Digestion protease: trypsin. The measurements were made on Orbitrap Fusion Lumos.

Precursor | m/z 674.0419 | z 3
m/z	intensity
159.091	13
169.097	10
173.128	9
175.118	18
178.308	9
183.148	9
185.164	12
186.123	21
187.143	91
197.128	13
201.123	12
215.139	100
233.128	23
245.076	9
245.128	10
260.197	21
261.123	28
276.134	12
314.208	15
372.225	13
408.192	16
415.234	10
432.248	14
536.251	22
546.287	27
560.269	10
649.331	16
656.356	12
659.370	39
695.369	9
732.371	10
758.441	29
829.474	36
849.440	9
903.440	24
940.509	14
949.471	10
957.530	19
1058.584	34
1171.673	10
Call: TLVPYFQLTQAVLNGDLK [0.99]
Modifications: none
Calculated monoisotopic mass: 2019.1041 Da
Precursor error: -0.1 ppm
Explained intensity: 72%
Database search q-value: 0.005
Fragment matches:
- 187.143: a2
- 197.128: b2-H2O
- 215.139: b2
- 233.128: internal-PY-CO
- 260.197: y2
- 261.123: internal-PY
- 276.134: internal-FQ
- 314.208: b3
- 408.192: internal-PYF
- 432.248: y4
- 536.251: internal-PYFQ
- 546.287: y5
- 649.331: internal-PYFQL
- 659.370: y6
- 758.441: y7
- 829.474: y8
- 849.440: b7
- 940.509: y9-NH3
- 957.530: y9
- 1058.584: y10
- 1171.673: y11